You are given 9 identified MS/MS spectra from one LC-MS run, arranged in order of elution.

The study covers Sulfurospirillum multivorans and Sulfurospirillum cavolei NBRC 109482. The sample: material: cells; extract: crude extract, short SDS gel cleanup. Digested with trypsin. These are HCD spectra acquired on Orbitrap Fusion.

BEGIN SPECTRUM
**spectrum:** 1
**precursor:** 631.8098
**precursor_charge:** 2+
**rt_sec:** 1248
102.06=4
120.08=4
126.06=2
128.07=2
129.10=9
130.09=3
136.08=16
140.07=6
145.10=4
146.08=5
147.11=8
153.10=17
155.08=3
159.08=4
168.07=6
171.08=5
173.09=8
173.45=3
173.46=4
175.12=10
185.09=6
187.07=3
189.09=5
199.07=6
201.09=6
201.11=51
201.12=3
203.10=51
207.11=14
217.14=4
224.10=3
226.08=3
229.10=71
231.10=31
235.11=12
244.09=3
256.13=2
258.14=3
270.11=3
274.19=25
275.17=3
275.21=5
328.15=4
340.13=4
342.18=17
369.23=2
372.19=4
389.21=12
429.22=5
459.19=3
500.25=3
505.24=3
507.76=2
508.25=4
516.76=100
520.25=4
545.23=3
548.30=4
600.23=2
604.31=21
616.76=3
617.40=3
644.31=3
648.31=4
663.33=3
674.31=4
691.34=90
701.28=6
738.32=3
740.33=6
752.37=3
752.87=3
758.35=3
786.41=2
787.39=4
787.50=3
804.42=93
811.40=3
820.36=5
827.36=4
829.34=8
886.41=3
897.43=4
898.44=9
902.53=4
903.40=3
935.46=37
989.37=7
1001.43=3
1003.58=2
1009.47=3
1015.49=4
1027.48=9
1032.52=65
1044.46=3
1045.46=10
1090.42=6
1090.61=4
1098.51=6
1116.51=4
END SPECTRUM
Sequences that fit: {"TEPMISSQNQK": 0.90}
Marked peaks:
ion	m/z
y1	147.11
y2	275.17
y3	389.21
y5	604.31
y6	691.34
y7	804.42
y8	935.46
y9	1032.52
y9 2+	516.76
b2	231.10
b3	328.15
b4	459.19
b10	1116.51
y1-H2O	129.10
y1-NH3	130.09
y2-NH3	258.14
y3-NH3	372.19
y4-NH3	500.25
y6-NH3	674.31
y7-H2O	786.41
y7-NH3	787.39
y9-NH3	1015.49
y9-H2O 2+	507.76
y9-NH3 2+	508.25
a2	203.10
internal PM-CO	201.11
internal IS	201.12
internal PM	229.10
internal PMI	342.18
internal PMIS	429.22
internal PMISSQ	644.31
imm. E	102.06

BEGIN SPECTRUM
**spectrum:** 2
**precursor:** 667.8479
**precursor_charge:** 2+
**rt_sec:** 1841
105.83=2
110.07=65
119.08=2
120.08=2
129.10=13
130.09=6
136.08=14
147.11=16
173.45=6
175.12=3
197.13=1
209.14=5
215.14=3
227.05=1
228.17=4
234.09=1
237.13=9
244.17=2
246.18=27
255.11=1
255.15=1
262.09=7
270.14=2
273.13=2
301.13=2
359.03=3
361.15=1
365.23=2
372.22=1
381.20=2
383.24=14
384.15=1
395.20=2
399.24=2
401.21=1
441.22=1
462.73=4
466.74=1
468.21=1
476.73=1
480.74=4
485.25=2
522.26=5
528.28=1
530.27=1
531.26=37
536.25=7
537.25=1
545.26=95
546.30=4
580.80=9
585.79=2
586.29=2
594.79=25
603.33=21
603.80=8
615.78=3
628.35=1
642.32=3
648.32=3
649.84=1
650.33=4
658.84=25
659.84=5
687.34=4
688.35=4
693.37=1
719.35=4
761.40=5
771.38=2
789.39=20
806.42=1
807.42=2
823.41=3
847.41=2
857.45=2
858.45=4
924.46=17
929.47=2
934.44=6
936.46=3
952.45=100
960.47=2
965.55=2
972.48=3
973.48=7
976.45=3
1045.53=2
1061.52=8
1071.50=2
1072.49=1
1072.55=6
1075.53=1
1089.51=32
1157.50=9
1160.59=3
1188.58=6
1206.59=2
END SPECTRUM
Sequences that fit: {"ELRENFYHVK": 0.99}
Marked peaks:
ion	m/z
y1	147.11
y2	246.18
y3	383.24
y4	546.30
y5	693.37
y6	807.42
y7	936.46
y9 2+	603.33
b3	399.24
b4	528.28
b5	642.32
b6	789.39
b6 2+	395.20
b7	952.45
b7 2+	476.73
b8	1089.51
b8 2+	545.26
b9	1188.58
b9 2+	594.79
y1-H2O	129.10
y1-NH3	130.09
y2-H2O	228.17
y3-H2O	365.23
y8-NH3	1075.53
b6-H2O	771.38
b7-H2O	934.44
b7-NH3 2+	468.21
b8-H2O	1071.50
b8-NH3	1072.49
b8-H2O 2+	536.25
b9-H2O 2+	585.79
a2	215.14
a6	761.40
a7	924.46
a8	1061.52
a9	1160.59
p-H2O 2+	658.84
internal HV-CO	209.14
internal HV	237.13
internal YH-CO	273.13
internal YH	301.13
imm. H	110.07
imm. F	120.08
imm. Y	136.08
b9-H2O 2+ 13C	586.29

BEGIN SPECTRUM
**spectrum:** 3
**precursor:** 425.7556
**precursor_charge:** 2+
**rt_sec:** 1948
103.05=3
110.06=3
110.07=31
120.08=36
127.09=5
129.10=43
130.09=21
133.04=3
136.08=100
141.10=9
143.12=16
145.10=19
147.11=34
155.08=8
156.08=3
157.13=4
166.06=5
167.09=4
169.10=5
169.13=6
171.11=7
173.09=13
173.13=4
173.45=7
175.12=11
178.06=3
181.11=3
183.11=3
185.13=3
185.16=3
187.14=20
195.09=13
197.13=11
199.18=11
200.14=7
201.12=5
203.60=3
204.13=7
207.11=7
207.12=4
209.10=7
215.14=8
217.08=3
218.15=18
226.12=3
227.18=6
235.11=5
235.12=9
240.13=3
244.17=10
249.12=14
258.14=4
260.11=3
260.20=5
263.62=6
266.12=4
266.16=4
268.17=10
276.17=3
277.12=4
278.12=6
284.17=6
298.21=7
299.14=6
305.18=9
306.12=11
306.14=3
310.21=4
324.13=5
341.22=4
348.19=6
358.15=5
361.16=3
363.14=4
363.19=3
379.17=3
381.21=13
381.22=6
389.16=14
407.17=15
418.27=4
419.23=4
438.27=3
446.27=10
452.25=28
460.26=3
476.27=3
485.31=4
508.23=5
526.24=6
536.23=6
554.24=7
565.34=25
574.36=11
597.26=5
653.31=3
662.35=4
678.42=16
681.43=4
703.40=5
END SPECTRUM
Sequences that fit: {"ATLIAYAK": 0.99}
Marked peaks:
ion	m/z
y1	147.11
y2	218.15
y3	381.21
y4	452.25
y5	565.34
y6	678.42
b2	173.09
y1-H2O	129.10
y1-NH3	130.09
y2-H2O	200.14
y2-NH3	201.12
b2-H2O	155.08
b3-H2O	268.17
a2	145.10
internal LIA	298.21
internal AYA	306.14
internal IAY	348.19
internal IAYA	419.23
imm. Y	136.08
Looks chimeric with: FEGVLTGK (2+, m/z 425.74): y2 204.13, b2 277.12, y3 305.18, y4 418.27, y6 574.36, y7 703.40

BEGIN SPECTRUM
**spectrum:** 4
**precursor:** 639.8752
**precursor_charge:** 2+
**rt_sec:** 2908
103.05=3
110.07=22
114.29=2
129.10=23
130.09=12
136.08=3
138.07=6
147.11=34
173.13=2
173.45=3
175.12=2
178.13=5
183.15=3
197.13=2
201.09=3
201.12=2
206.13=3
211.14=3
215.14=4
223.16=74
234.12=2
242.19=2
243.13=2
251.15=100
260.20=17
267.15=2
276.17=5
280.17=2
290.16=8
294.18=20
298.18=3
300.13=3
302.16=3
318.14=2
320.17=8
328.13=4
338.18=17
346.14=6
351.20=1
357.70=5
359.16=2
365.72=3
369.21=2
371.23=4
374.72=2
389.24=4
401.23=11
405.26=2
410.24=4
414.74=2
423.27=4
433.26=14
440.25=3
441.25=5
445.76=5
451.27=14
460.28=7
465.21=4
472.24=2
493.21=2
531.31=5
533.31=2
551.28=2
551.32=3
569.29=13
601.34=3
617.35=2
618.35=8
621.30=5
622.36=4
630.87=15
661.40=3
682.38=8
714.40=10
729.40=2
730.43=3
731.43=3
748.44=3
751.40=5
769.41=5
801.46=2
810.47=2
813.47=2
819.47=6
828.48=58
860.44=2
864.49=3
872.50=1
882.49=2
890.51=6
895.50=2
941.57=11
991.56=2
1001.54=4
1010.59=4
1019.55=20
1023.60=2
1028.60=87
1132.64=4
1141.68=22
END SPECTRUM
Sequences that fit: {"HLSLPLSAAEIK": 0.99}
Marked peaks:
ion	m/z
y1	147.11
y2	260.20
y3	389.24
y4	460.28
y5	531.31
y6	618.35
y7	731.43
y8	828.48
y8 2+	414.74
y9	941.57
y10	1028.60
y11	1141.68
b2	251.15
b3	338.18
b4	451.27
b6	661.40
b7	748.44
b7 2+	374.72
b8	819.47
b8 2+	410.24
b9	890.51
b9 2+	445.76
b10	1019.55
b11	1132.64
y1-H2O	129.10
y1-NH3	130.09
y2-H2O	242.19
y3-H2O	371.23
y7-NH3	714.40
y7-NH3 2+	357.70
y8-H2O	810.47
y10-H2O	1010.59
b3-H2O	320.17
b4-H2O	433.26
b7-H2O	730.43
b7-H2O 2+	365.72
b8-H2O	801.46
b8-H2O 2+	401.23
b9-H2O	872.50
b10-H2O	1001.54
a2	223.16
a4	423.27
a10	991.56
p-H2O 2+	630.87
internal LS-CO	173.13
internal LP-CO	183.15
internal AE	201.09
internal LS	201.12
internal LP	211.14
internal EI-CO	215.14
internal EI	243.13
internal SLP-H2O	280.17
internal SLP	298.18
internal SAAE	359.16
internal PLSA	369.21
internal PLSAA	440.25
internal PLSAAE	569.29
imm. H	110.07

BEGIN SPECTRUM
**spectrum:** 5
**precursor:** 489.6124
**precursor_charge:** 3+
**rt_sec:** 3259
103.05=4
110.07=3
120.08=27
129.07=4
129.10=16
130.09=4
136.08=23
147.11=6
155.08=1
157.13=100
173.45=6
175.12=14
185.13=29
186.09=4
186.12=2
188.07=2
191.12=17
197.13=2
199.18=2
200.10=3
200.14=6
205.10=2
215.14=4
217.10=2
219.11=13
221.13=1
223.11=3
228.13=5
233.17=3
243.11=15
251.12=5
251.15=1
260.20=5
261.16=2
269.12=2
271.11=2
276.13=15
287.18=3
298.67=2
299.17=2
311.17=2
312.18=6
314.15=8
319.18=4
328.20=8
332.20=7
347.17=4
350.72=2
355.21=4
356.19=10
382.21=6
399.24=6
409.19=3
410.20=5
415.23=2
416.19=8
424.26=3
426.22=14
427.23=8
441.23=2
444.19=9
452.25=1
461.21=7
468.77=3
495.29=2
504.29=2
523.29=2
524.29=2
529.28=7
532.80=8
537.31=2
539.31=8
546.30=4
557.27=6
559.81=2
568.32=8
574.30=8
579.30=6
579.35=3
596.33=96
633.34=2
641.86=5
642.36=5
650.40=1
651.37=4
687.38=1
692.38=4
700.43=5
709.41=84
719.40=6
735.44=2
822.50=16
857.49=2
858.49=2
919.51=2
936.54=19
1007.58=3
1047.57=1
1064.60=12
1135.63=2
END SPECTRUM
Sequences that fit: {"AIFAGANIIGINHR": 0.99}
Marked peaks:
ion	m/z
y1	175.12
y2	312.18
y3	426.22
y4	539.31
y5	596.33
y5 2+	298.67
y6	709.41
y6 2+	355.21
y7	822.50
y8	936.54
y8 2+	468.77
y9	1007.58
y9 2+	504.29
y10	1064.60
y10 2+	532.80
y11	1135.63
y11 2+	568.32
y12 2+	641.86
b2	185.13
b3	332.20
y3-NH3	409.19
y5-NH3	579.30
y6-NH3	692.38
y8-NH3	919.51
y10-NH3	1047.57
y10-NH3 2+	524.29
y11-NH3 2+	559.81
y12-NH3 2+	633.34
a2	157.13
internal AG	129.07
internal AN	186.09
internal FA-CO	191.12
internal AGA	200.10
internal NI-CO	200.14
internal FA	219.11
internal NI	228.13
internal IF-CO	233.17
internal GAN	243.11
internal IF	261.16
internal FAG	276.13
internal ANI	299.17
internal AGAN	314.15
internal FAGA	347.17
internal GANI	356.19
imm. H	110.07
imm. F	120.08
y12 2+ 13C	642.36

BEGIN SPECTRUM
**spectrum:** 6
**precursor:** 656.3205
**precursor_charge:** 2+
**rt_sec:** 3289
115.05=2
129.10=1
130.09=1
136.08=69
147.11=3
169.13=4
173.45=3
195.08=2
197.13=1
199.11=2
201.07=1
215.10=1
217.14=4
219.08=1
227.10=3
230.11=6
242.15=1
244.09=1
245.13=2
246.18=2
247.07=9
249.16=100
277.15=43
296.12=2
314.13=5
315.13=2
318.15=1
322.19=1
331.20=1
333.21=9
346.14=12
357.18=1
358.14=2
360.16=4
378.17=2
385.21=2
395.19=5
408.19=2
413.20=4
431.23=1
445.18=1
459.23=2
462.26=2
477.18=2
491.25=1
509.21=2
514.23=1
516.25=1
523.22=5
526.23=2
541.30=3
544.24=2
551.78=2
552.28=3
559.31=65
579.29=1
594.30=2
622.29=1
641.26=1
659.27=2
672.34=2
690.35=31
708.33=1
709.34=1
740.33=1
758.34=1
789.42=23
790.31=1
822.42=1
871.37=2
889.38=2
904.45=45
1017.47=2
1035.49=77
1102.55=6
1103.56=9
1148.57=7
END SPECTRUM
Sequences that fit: {"YLMDVMPESVK": 0.99}
Marked peaks:
ion	m/z
y1	147.11
y2	246.18
y3	333.21
y4	462.26
y5	559.31
y6	690.35
y7	789.42
y8	904.45
y9	1035.49
y10	1148.57
b2	277.15
b3	408.19
b4	523.22
b5	622.29
y1-H2O	129.10
y1-NH3	130.09
y5-H2O	541.30
y6-H2O	672.34
y9-H2O	1017.47
a2	249.16
a5	594.30
internal PE-CO	199.11
internal DV	215.10
internal LM-CO	217.14
internal MD-CO	219.08
internal PE	227.10
internal LM	245.13
internal MD	247.07
internal PES-H2O	296.12
internal PES	314.13
internal MDV	346.14
internal MPE	358.14
internal LMD	360.16
internal PESV	413.20
internal MPES	445.18
internal LMDV	459.23
internal MDVM	477.18
imm. Y	136.08

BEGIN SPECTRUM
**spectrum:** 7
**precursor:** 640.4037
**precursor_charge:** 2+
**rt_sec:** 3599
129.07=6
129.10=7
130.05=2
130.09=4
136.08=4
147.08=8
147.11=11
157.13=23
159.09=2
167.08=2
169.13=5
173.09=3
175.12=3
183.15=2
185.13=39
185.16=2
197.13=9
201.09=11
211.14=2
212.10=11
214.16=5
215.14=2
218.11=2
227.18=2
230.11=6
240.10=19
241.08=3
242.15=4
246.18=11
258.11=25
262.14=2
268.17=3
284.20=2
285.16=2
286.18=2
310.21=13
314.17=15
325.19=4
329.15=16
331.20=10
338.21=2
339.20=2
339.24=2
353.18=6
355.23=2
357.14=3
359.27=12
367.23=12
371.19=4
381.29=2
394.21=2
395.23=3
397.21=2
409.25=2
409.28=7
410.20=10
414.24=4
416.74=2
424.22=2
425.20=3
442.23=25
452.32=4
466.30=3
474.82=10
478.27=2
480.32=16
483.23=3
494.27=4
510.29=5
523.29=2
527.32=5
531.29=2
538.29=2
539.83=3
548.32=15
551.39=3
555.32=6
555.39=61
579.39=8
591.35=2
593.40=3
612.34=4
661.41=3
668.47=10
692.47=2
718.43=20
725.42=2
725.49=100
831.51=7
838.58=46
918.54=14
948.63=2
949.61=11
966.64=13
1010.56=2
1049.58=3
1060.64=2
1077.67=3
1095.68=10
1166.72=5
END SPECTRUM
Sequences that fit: {"LAEQIGLPVIVK": 0.99}
Marked peaks:
ion	m/z
y1	147.11
y2	246.18
y3	359.27
y5	555.39
y6	668.47
y7	725.49
y8	838.58
y9	966.64
y10	1095.68
y11	1166.72
b2	185.13
b3	314.17
b4	442.23
b5	555.32
b6	612.34
b7	725.42
y1-H2O	129.10
y1-NH3	130.09
y9-NH3	949.61
y10-H2O	1077.67
y10-NH3 2+	539.83
b4-H2O	424.22
b4-NH3	425.20
b5-NH3	538.29
a2	157.13
a3	286.18
a4	414.24
a5	527.32
internal PV-CO	169.13
internal AE-CO	173.09
internal LP-CO	183.15
internal PV	197.13
internal AE	201.09
internal LP	211.14
internal QI-CO	214.16
internal EQ-CO	230.11
internal EQ-H2O	240.10
internal QI	242.15
internal EQ	258.11
internal GLP	268.17
internal IGL	284.20
internal LPV	310.21
internal AEQ	329.15
internal EQI-H2O	353.18
internal GLPV	367.23
internal EQI	371.19
internal PVIV	409.28

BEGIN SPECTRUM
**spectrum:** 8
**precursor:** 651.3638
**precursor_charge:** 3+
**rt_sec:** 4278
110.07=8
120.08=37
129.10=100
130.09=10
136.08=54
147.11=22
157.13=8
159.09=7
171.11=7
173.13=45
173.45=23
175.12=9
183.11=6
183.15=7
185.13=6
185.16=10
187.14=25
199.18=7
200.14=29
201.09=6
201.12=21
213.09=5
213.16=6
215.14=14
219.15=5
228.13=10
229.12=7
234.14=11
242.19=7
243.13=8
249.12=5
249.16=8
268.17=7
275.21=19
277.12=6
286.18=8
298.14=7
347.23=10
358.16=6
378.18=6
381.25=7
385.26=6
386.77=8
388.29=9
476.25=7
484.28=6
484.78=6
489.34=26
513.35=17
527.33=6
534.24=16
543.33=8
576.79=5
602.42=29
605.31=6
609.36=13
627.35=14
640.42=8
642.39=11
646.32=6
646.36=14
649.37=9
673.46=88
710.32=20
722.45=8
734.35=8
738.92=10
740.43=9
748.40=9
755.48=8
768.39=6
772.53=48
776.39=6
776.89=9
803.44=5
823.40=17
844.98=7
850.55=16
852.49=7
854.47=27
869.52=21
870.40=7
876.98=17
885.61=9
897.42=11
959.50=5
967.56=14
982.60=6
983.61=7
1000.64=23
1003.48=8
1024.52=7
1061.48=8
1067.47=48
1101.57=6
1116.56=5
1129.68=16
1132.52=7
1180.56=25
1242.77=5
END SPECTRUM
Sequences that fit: {"AKFESM(ox)IEDLVALTIKK": 0.99}
Marked peaks:
ion	m/z
y1	147.11
y2	275.21
y3	388.29
y4	489.34
y5	602.42
y6	673.46
y7	772.53
y7 2+	386.77
y8	885.61
y9	1000.64
y10	1129.68
y11	1242.77
y13 2+	738.92
y14 2+	803.44
y15 2+	876.98
b2	200.14
b4	476.25
b6	710.32
b7	823.40
b9	1067.47
b9 2+	534.24
b10	1180.56
y1-H2O	129.10
y1-NH3	130.09
y9-NH3	983.61
y15-CH4SO 2+	844.98
b2-NH3	183.11
b6-CH4SO	646.32
b9-CH4SO	1003.48
b10-CH4SO	1116.56
internal ALT-H2O	268.17
internal ALT	286.18
internal IED	358.16
imm. F	120.08

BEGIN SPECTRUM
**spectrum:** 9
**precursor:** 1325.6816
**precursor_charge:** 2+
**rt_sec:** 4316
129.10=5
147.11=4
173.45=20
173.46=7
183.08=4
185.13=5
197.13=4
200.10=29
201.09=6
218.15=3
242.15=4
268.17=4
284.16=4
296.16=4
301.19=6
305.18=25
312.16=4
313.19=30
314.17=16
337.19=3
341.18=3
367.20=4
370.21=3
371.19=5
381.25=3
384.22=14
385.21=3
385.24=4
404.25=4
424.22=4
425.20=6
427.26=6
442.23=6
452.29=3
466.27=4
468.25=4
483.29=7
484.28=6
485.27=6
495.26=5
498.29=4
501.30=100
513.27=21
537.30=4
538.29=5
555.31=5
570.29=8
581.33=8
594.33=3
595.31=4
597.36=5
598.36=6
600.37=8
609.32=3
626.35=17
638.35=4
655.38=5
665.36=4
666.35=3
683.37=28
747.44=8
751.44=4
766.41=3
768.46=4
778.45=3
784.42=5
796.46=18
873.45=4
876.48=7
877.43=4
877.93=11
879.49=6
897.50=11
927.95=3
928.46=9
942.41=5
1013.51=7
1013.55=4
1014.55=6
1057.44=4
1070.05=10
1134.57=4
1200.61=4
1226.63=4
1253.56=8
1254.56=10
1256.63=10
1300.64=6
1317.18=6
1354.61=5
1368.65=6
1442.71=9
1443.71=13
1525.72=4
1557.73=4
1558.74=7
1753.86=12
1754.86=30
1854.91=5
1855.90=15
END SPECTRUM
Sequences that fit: {"AQLAELGITPVDWGGEHEFVPVSAK": 0.99}
Marked peaks:
ion	m/z
y1	147.11
y2	218.15
y3	305.18
y4	404.25
y5	501.30
y6	600.37
y7	747.44
y8	876.48
y9	1013.55
y12	1256.63
y13	1442.71
y14	1557.73
y16	1753.86
y16 2+	877.43
y17	1854.91
y17 2+	927.95
b2	200.10
b3	313.19
b4	384.22
b5	513.27
b6	626.35
b7	683.37
b8	796.46
b9	897.50
y1-H2O	129.10
y5-H2O	483.29
y5-NH3	484.28
b2-NH3	183.08
b3-NH3	296.16
b4-NH3	367.20
b5-H2O	495.26
b6-NH3	609.32
b7-H2O	665.36
b7-NH3	666.35
b8-H2O	778.45
b9-H2O	879.49
a5	485.27
a6	598.36
a7	655.38
a8	768.46
internal LA	185.13
internal PV	197.13
internal AE	201.09
internal QL	242.15
internal PVS	284.16
internal PVD	312.16
internal LAE	314.17
internal AELG	371.19
internal LGIT	385.24
internal LAEL	427.26
internal QLAE	442.23
y13 13C	1443.71
y14 13C	1558.74